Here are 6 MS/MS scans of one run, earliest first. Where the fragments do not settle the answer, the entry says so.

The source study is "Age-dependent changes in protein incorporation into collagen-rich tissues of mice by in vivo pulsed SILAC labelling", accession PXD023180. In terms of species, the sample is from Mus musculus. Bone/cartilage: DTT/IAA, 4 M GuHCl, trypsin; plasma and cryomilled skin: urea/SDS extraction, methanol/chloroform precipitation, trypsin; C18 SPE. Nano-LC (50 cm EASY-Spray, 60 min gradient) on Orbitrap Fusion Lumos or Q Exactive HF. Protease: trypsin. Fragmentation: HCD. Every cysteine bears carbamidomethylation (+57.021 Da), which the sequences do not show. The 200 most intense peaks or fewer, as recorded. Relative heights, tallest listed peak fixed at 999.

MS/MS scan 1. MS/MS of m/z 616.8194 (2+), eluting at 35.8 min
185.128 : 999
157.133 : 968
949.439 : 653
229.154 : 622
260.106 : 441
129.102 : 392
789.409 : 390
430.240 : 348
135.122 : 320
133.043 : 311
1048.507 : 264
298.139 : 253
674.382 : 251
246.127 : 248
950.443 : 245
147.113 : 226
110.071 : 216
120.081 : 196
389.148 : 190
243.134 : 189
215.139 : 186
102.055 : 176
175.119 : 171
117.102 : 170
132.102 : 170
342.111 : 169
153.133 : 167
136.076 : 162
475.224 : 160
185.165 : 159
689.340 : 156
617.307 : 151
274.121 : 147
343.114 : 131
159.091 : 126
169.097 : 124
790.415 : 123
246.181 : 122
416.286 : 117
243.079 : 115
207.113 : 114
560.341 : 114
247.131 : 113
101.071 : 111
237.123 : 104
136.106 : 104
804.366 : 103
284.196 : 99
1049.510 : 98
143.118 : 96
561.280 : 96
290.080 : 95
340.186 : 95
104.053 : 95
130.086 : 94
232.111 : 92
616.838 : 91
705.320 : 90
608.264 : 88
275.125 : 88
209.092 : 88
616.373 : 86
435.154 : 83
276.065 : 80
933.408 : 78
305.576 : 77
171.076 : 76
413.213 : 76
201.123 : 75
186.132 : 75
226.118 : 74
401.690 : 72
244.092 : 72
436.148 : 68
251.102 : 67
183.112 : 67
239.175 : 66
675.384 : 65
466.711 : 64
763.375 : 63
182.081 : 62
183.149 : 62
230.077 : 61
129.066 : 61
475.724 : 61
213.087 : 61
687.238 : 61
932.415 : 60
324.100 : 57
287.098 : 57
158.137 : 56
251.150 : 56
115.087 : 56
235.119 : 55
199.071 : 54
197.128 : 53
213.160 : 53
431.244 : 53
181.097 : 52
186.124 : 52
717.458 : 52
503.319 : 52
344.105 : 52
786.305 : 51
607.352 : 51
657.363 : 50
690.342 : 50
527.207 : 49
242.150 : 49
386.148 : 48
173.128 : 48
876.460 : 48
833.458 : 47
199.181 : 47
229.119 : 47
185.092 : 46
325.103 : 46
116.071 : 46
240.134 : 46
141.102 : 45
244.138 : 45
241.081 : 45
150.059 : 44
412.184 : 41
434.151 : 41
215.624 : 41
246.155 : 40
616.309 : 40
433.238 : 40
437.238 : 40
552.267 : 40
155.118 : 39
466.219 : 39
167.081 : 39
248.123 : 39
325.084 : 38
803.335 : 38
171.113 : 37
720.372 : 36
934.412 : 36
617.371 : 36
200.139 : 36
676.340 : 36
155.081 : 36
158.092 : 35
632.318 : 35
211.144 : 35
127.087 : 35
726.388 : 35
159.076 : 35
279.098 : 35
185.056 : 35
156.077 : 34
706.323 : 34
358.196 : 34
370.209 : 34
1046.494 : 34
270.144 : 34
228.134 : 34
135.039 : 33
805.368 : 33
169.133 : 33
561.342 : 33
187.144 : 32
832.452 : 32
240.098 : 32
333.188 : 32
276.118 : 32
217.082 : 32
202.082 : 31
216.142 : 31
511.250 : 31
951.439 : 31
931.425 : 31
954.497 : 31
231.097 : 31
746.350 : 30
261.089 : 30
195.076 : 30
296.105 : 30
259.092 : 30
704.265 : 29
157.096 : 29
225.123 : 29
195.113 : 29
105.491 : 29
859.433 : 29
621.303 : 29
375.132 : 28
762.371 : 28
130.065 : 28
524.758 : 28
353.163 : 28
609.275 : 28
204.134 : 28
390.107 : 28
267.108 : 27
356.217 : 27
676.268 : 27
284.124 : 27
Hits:
- ALVCDNGSGLVK [secure, 99%]
Molecular formula: C51H89N15O18S; Error: +1.0 ppm
Fragment assignments: 147.11 y1, 246.18 y2, 416.29 y4, 503.32 y5, 560.34 y6, 674.38 y7, 789.41 y8, 949.44 y9, 475.22 y9^2, 1048.51 y10, 524.76 y10^2, 185.13 b2, 284.20 b3, 129.10 y1-H2O, 130.09 y1-NH3, 229.15 y2-NH3, 931.43 y9-H2O, 932.42 y9-NH3, 466.22 y9-H2O^2, 466.71 y9-NH3^2, 157.13 a2, 202.08 int GSG, 287.10 int DNG, 375.13 int VCD, 390.11 int CDN, 133.04 immonium C(cam), 158.14 a2 iso1, 186.13 b2 iso1, 475.72 y9^2 iso1, 561.34 y6 iso1, 675.38 y7 iso1, 790.42 y8 iso1, 950.44 y9 iso1, 951.44 y9 iso2, 1049.51 y10 iso1

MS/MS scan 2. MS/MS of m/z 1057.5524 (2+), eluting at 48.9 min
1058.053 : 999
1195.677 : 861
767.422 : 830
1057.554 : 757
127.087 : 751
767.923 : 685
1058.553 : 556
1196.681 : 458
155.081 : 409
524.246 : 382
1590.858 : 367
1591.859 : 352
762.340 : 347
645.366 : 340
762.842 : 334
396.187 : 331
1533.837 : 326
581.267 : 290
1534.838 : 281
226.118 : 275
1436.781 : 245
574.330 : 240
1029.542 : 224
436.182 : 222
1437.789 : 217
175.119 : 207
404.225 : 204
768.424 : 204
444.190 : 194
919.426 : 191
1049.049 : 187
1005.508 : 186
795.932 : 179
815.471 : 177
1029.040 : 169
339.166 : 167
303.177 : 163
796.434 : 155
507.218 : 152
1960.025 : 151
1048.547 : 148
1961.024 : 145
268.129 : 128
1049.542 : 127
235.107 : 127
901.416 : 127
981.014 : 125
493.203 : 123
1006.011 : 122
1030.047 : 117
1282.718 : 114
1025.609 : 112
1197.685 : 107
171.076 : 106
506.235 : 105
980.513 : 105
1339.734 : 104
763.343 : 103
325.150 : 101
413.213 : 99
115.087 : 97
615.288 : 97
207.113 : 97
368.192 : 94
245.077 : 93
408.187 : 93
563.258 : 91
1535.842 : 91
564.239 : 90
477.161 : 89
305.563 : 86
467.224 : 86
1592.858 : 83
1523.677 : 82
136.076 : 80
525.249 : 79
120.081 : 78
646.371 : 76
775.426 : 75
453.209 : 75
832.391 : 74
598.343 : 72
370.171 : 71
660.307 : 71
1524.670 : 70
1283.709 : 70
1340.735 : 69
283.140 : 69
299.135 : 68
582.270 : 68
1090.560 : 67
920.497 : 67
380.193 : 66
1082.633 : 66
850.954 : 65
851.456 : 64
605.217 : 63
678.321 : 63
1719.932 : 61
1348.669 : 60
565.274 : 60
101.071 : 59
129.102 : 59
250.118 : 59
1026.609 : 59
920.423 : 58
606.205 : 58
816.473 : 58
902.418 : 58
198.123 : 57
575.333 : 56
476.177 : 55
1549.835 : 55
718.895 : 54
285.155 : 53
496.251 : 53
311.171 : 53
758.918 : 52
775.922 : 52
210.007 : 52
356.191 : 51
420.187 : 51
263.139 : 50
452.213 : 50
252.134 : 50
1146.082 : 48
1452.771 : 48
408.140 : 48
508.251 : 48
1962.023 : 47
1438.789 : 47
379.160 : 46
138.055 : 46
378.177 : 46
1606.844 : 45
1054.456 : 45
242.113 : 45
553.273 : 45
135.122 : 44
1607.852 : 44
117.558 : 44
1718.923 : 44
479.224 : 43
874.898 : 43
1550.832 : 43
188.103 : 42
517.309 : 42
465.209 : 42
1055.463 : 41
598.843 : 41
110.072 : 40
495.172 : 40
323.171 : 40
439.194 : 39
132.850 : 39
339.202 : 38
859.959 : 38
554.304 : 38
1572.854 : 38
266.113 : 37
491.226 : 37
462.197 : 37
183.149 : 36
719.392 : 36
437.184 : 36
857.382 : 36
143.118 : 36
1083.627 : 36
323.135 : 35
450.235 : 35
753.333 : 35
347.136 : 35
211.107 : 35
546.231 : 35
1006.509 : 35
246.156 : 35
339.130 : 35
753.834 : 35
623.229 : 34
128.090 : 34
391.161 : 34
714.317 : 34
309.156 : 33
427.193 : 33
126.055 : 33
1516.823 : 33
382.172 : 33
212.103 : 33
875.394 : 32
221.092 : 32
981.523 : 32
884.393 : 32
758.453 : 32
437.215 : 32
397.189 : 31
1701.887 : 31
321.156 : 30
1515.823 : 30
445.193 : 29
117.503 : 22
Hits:
- GPP[Oxidation]GAQGPPGSP[Oxidation]GPLGIAGLTGAR [favoured, 75%]
Fragment assignments: 175.12 y1, 246.16 y2, 303.18 y3, 404.23 y4, 517.31 y5, 574.33 y6, 645.37 y7, 758.45 y8, 815.47 y9, 1025.61 y11, 1082.63 y12, 1195.68 y13, 598.34 y13^2, 1282.72 y14, 1339.73 y15, 1436.78 y16, 718.90 y16^2, 1533.84 y17, 767.42 y17^2, 1590.86 y18, 795.93 y18^2, 1718.92 y19, 859.96 y19^2, 1960.03 y22, 980.51 y22^2, 1029.04 y23^2, 155.08 b2, 268.13 b3, 325.15 b4, 396.19 b5, 524.25 b6, 581.27 b7, 678.32 b8, 832.39 b10, 919.43 b11, 1515.82 y17-H2O, 1516.82 y17-NH3, 1572.85 y18-H2O, 1701.89 y19-NH3, 850.95 y19-H2O^2, 250.12 b3-H2O, 378.18 b5-H2O, 506.24 b6-H2O, 507.22 b6-NH3, 563.26 b7-H2O, 564.24 b7-NH3, 660.31 b8-H2O, 901.42 b11-H2O, 127.09 a2, 368.19 a5, 496.25 a6, 553.27 a7, 1048.55 precursor-H2O^2, 1057.55 precursor^2, 171.08 int P[Oxidation]G, 211.11 int PP[Oxidation], 242.11 int P[Oxidation]GA, 252.13 int GPP, 283.14 int QGP, 309.16 int GPPG, 339.17 int PP[Oxidation]GA, 370.17 int P[Oxidation]GAQ, 380.19 int QGPP, 427.19 int P[Oxidation]GAQG, 452.21 int PPGSP[Oxidation], 467.22 int PP[Oxidation]GAQ, 101.07 immonium Q, 128.09 a2 iso1, 397.19 b5 iso1, 525.25 b6 iso1, 575.33 y6 iso1, 582.27 b7 iso1, 598.84 y13^2 iso1, 646.37 y7 iso1, 719.39 y16^2 iso1, 767.92 y17^2 iso1, 768.42 y17^2 iso2, 796.43 y18^2 iso1, 816.47 y9 iso1, 851.46 y19-H2O^2 iso1, 902.42 b11-H2O iso1, 920.42 b11 iso1, 981.01 y22^2 iso1, 981.52 y22^2 iso2, 1026.61 y11 iso1, 1029.54 y23^2 iso1, 1030.05 y23^2 iso2, 1049.05 precursor-H2O^2 iso1, 1049.54 precursor-H2O^2 iso2, 1058.05 precursor^2 iso1, 1058.55 precursor^2 iso2, 1083.63 y12 iso1, 1196.68 y13 iso1, 1197.69 y13 iso2, 1340.74 y15 iso1, 1437.79 y16 iso1, 1438.79 y16 iso2, 1534.84 y17 iso1, 1535.84 y17 iso2, 1591.86 y18 iso1, 1592.86 y18 iso2, 1719.93 y19 iso1, 1961.02 y22 iso1, 1962.02 y22 iso2

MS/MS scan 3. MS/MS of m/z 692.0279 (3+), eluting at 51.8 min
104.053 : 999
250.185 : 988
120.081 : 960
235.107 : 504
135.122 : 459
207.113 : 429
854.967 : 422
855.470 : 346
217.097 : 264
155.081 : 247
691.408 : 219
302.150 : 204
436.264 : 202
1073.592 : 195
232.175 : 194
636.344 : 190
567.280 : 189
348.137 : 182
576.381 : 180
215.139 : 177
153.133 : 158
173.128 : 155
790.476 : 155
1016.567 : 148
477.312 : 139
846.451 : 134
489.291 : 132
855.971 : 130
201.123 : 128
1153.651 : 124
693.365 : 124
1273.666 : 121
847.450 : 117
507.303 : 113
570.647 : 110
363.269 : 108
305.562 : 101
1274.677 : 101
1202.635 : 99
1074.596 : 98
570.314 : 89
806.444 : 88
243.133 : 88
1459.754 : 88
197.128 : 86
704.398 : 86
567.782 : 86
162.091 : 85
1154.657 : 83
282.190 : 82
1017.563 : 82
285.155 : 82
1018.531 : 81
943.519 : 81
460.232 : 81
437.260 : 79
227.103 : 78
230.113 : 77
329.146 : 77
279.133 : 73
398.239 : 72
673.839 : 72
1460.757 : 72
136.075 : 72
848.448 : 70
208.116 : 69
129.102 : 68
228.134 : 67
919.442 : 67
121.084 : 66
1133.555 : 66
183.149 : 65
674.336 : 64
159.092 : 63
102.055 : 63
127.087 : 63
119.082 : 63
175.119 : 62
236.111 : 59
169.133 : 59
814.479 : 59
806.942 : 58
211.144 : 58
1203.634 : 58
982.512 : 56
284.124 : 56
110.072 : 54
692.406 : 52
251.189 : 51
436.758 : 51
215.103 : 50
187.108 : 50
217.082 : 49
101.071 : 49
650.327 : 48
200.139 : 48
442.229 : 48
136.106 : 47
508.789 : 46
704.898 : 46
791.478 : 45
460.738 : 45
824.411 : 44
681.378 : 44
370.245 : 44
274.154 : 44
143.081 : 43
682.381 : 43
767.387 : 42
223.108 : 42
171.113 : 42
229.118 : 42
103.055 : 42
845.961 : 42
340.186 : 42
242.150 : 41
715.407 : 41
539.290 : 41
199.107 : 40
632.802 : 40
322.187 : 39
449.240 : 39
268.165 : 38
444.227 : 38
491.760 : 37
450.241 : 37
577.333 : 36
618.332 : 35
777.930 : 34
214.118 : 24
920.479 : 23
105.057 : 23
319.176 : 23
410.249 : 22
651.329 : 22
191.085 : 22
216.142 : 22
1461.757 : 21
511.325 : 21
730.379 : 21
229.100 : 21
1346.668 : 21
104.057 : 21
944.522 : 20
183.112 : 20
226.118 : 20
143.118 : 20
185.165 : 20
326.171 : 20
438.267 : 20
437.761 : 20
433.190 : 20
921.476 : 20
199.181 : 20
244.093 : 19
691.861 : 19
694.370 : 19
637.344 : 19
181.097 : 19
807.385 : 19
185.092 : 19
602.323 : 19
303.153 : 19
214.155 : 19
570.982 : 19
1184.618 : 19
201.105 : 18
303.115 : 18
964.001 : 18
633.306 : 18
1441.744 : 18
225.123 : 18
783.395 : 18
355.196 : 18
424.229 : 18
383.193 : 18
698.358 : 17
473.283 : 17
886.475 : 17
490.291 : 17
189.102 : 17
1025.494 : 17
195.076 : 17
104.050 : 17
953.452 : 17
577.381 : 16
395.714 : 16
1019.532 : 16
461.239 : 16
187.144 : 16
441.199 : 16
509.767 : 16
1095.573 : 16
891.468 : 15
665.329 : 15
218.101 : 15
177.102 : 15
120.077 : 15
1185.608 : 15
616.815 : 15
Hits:
- FSMPGFK[Label:13C(6)]AEGPEVDVNLPK[Label:13C(6)] [secure, 99%]
Molecular formula: C82[13C]12H144N22O28S; Error: -1.2 ppm; Source protein: AHNAK nucleoprotein (Ahnak, E9Q616)
Fragment assignments: 153.13 y1, 250.19 y2, 363.27 y3, 477.31 y4, 576.38 y5, 790.48 y7, 1016.57 y9, 508.79 y9^2, 1073.59 y10, 1202.64 y11, 1273.67 y12, 704.40 y13^2, 777.93 y14^2, 806.44 y15^2, 854.97 y16^2, 570.31 y16^3, 964.00 y18^2, 235.11 b2, 135.12 y1-H2O, 136.11 y1-NH3, 232.18 y2-H2O, 1184.62 y11-H2O, 845.96 y16-H2O^2, 846.45 y16-NH3^2, 217.10 b2-H2O, 348.14 b3-H2O, 783.40 b7-H2O, 207.11 a2, 127.09 int PG-CO, 155.08 int PG, 183.15 int LP-CO, 187.11 int VD-CO, 199.11 int PE-CO, 200.14 int NL-CO, 201.11 int MP-CO, 201.12 int EV-CO, 211.14 int LP, 214.12 int VN, 215.10 int VD, 227.10 int PE, 228.13 int NL, 229.10 int MP, 229.12 int EV, 282.19 int FK[Label:13C(6)], 284.12 int EGP, 302.15 int PGF, 326.17 int PEV, 329.15 int DVN, 383.19 int GPEV, 410.25 int GFK[Label:13C(6)]A, 433.19 int MPGF, 436.26 int PGFK[Label:13C(6)], 441.20 int PEVD, 442.23 int DVNL, 507.30 int PGFK[Label:13C(6)]A, 636.34 int PGFK[Label:13C(6)]AE, 102.06 immonium E, 104.05 immonium M, 120.08 immonium F, 105.06 immonium M iso1, 121.08 immonium F iso1, 208.12 a2 iso1, 218.10 b2-H2O iso1, 236.11 b2 iso1, 251.19 y2 iso1, 303.15 int PGF iso1, 570.65 y16^3 iso1, 570.98 y16^3 iso2, 577.38 y5 iso1, 637.34 int PGFK[Label:13C(6)]AE iso1, 704.90 y13^2 iso1, 791.48 y7 iso1, 806.94 y15^2 iso1, 855.47 y16^2 iso1, 855.97 y16^2 iso2, 1017.56 y9 iso1, 1074.60 y10 iso1, 1203.63 y11 iso1, 1274.68 y12 iso1

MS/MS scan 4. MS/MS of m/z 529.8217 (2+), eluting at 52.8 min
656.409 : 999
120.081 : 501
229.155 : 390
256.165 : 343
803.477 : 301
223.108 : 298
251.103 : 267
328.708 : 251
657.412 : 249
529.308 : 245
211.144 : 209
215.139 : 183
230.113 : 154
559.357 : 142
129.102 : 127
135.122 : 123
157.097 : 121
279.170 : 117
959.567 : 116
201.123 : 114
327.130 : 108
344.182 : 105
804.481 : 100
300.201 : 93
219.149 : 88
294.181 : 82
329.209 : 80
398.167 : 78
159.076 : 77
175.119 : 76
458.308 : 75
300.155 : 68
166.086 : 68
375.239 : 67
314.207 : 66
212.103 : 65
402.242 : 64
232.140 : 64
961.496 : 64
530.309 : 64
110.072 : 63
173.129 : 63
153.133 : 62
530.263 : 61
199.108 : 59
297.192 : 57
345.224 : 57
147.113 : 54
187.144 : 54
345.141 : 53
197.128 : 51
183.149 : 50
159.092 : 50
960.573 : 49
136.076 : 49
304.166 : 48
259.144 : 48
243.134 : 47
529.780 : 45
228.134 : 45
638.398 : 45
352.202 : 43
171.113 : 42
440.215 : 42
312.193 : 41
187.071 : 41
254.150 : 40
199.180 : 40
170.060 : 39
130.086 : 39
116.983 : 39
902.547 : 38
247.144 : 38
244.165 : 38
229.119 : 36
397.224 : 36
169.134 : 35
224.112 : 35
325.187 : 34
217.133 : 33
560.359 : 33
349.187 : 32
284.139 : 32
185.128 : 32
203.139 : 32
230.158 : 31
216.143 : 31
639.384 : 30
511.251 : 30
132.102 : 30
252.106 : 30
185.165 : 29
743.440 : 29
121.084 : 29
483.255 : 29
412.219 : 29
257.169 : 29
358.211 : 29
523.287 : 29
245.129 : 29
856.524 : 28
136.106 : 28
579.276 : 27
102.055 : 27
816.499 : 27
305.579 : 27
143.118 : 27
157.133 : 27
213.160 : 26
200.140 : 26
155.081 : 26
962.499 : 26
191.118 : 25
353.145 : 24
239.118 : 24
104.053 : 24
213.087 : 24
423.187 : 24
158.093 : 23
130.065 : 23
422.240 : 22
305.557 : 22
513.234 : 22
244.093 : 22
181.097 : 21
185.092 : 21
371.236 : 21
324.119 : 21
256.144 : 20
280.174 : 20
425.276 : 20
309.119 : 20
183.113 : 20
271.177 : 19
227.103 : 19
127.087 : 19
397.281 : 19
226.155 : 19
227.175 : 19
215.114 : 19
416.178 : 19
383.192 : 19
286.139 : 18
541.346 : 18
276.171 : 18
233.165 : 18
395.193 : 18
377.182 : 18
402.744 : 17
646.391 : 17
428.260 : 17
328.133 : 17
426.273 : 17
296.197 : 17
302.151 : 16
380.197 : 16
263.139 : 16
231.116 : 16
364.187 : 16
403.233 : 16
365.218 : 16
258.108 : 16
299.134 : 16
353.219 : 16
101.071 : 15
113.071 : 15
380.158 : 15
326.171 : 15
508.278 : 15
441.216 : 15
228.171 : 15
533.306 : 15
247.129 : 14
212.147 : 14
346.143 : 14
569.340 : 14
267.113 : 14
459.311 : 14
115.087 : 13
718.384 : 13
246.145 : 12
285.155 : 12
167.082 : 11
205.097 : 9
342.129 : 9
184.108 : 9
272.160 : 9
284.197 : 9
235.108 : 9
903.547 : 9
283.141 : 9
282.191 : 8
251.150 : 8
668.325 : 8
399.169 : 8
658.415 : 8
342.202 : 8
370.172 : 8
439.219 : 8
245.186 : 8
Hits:
- VGVFPTLIGR [secure, 99%]
Molecular formula: C50H83N13O12; Error: +0.4 ppm; Source protein: Sushi-repeat-containing protein SRPX (Srpx, Q9R0M3); Residues: 380-389
Fragment assignments: 175.12 y1, 232.14 y2, 345.22 y3, 458.31 y4, 559.36 y5, 656.41 y6, 328.71 y6^2, 803.48 y7, 402.24 y7^2, 902.55 y8, 959.57 y9, 157.10 b2, 256.17 b3, 403.23 b4, 158.09 y1-NH3, 215.11 y2-NH3, 541.35 y5-H2O, 271.18 y5-H2O^2, 638.40 y6-H2O, 639.38 y6-NH3, 129.10 a2, 228.17 a3, 375.24 a4, 284.20 int LIG, 294.18 int PTL-H2O, 304.17 int GVF, 312.19 int PTL, 425.28 int PTLI, 120.08 immonium F, 121.08 immonium F iso1, 257.17 b3 iso1, 329.21 y6^2 iso1, 402.74 y7^2 iso1, 459.31 y4 iso1, 560.36 y5 iso1, 657.41 y6 iso1, 658.42 y6 iso2, 804.48 y7 iso1, 903.55 y8 iso1, 960.57 y9 iso1

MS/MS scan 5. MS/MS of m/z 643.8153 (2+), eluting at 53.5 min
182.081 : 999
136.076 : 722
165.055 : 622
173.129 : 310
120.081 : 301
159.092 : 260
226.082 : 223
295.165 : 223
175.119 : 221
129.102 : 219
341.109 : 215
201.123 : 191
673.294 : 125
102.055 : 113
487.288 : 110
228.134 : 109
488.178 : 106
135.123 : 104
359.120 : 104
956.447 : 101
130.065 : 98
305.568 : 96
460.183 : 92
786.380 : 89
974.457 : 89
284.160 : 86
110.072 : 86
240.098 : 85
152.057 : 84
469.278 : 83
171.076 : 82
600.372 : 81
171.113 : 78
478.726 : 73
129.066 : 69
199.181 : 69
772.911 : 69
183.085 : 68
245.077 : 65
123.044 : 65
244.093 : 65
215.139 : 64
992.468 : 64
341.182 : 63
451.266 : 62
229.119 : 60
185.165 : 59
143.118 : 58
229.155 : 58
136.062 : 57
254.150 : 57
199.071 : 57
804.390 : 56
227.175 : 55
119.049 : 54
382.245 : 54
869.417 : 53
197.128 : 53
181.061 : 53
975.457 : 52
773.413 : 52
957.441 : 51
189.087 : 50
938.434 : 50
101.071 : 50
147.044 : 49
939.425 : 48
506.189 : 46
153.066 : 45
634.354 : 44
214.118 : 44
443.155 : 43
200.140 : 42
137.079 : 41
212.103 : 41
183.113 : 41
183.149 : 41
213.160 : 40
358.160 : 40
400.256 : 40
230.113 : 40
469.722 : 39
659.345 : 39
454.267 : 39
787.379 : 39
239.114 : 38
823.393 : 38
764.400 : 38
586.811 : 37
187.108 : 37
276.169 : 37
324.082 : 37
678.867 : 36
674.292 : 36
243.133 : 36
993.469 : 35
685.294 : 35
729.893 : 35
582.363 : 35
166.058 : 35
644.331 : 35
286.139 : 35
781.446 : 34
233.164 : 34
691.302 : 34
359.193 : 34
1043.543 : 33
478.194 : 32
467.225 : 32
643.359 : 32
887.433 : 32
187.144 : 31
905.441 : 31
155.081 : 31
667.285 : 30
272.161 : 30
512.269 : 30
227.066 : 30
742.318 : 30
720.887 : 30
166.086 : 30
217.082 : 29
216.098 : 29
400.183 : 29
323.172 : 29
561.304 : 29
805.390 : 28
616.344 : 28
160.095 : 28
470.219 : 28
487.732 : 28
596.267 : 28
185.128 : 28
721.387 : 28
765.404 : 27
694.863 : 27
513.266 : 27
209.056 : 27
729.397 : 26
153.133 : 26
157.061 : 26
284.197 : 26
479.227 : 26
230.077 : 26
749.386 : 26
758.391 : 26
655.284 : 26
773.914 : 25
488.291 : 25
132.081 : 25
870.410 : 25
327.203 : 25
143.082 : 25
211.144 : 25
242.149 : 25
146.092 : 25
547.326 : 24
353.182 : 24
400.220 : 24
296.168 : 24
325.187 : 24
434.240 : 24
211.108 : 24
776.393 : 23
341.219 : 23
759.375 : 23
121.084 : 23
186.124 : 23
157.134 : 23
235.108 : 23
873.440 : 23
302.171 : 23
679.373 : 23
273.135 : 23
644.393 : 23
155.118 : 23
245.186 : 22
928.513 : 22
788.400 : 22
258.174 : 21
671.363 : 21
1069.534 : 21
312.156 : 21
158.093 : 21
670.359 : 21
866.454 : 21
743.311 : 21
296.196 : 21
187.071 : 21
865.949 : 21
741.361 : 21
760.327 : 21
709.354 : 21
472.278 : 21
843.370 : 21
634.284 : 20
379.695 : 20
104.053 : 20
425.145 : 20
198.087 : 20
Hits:
- ENDFKGLTSLY [secure, 99%]
Molecular formula: C58H87N13O20; Error: -2.3 ppm; Source protein: Asporin (Aspn, Q99MQ4); Residues: 112-122
Fragment assignments: 182.08 y1, 295.17 y2, 781.45 y7, 928.51 y8, 1043.54 y9, 244.09 b2, 359.12 b3, 506.19 b4, 634.28 b5, 691.30 b6, 804.39 b7, 905.44 b8, 992.47 b9, 513.27 y9-H2O^2, 226.08 b2-H2O, 227.07 b2-NH3, 341.11 b3-H2O, 488.18 b4-H2O, 673.29 b6-H2O, 786.38 b7-H2O, 887.43 b8-H2O, 974.46 b9-H2O, 487.73 b9-H2O^2, 102.06 a1, 216.10 a2, 478.19 a4, 776.39 a7, 254.15 int GLT-H2O, 272.16 int GLT, 284.16 int LTS-H2O, 302.17 int LTS, 359.19 int GLTS, 400.26 int KGLT, 120.08 immonium F, 136.08 immonium Y, 121.08 immonium F iso1, 137.08 immonium Y iso1, 183.09 y1 iso1, 296.17 y2 iso1, 674.29 b6-H2O iso1, 787.38 b7-H2O iso1, 805.39 b7 iso1, 975.46 b9-H2O iso1, 993.47 b9 iso1

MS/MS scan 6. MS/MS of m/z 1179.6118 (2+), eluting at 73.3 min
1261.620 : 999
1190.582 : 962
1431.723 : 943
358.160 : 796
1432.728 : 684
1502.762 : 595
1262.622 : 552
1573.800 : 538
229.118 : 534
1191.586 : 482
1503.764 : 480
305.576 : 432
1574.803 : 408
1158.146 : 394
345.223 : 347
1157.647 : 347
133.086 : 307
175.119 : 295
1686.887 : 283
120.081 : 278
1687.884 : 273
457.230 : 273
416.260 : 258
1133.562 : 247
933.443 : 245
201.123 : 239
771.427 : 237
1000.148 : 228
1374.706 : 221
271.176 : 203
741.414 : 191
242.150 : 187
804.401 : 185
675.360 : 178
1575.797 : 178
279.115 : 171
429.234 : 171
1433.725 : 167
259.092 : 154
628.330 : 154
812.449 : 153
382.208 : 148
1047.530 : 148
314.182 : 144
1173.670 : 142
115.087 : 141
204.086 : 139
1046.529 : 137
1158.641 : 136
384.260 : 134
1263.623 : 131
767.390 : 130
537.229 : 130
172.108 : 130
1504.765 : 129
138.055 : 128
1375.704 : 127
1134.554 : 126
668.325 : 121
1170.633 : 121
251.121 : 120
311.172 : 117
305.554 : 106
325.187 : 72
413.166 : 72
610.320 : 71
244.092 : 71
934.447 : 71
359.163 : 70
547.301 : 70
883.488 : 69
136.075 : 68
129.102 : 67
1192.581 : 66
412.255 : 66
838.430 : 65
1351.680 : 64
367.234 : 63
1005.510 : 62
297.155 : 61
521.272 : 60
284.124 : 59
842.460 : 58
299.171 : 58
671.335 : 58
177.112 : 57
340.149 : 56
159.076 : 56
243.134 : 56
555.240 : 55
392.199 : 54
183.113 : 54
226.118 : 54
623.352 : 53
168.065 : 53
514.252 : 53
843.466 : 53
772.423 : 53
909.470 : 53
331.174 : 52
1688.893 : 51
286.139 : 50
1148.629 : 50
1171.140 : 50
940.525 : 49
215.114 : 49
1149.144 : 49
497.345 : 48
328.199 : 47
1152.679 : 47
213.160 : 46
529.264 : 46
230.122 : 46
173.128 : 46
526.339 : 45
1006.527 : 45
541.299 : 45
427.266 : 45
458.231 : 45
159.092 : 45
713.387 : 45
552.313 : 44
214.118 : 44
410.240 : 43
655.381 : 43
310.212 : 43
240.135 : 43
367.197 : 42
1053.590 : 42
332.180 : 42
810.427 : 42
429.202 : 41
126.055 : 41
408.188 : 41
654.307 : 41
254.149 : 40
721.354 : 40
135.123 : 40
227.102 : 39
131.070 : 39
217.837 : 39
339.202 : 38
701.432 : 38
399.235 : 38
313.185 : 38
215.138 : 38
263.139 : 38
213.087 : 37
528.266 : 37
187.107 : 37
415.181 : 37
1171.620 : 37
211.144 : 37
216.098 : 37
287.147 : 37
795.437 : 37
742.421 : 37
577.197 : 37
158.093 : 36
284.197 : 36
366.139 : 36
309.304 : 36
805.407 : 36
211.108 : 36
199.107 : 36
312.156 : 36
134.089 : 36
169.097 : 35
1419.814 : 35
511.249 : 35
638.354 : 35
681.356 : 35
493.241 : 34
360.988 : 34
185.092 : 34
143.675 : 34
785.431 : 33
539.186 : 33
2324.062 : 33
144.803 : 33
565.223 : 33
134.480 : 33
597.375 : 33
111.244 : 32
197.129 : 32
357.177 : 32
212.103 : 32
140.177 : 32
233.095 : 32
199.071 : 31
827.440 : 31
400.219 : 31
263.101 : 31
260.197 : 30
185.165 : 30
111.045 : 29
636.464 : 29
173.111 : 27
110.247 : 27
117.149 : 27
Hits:
- VEEVGRLAAGLAGSLEEQMAGLR isolated at M+2 [probable, 90%]
Molecular formula: C99H170N30O34S; Source protein: Alpha-actinin-3 (Actn3, O88990); Residues: 663-685
Fragment assignments: 175.12 y1, 345.22 y3, 416.26 y4, 547.30 y5, 675.36 y6, 804.40 y7, 933.44 y8, 1046.53 y9, 1133.56 y10, 1190.58 y11, 1261.62 y12, 1374.71 y13, 1431.72 y14, 1502.76 y15, 1573.80 y16, 1686.89 y17, 229.12 b2, 358.16 b3, 457.23 b4, 514.25 b5, 158.09 y1-NH3, 271.18 y2-NH3, 328.20 y3-NH3, 399.24 y4-NH3, 211.11 b2-H2O, 340.15 b3-H2O, 201.12 a2, 429.23 a4, 215.14 int LE-CO, 216.10 int AGS, 242.15 int AGL, 243.13 int LE, 259.09 int EE, 286.14 int EVG, 299.17 int GLAG, 313.19 int LAAG, 415.18 int EEVG, 230.12 b2 iso1, 359.16 b3 iso1, 458.23 b4 iso1, 805.41 y7 iso1, 934.45 y8 iso1, 1047.53 y9 iso1, 1191.59 y11 iso1, 1192.58 y11 iso2, 1262.62 y12 iso1, 1263.62 y12 iso2, 1375.70 y13 iso1, 1432.73 y14 iso1, 1433.73 y14 iso2, 1503.76 y15 iso1, 1504.77 y15 iso2, 1574.80 y16 iso1, 1575.80 y16 iso2, 1687.88 y17 iso1, 1688.89 y17 iso2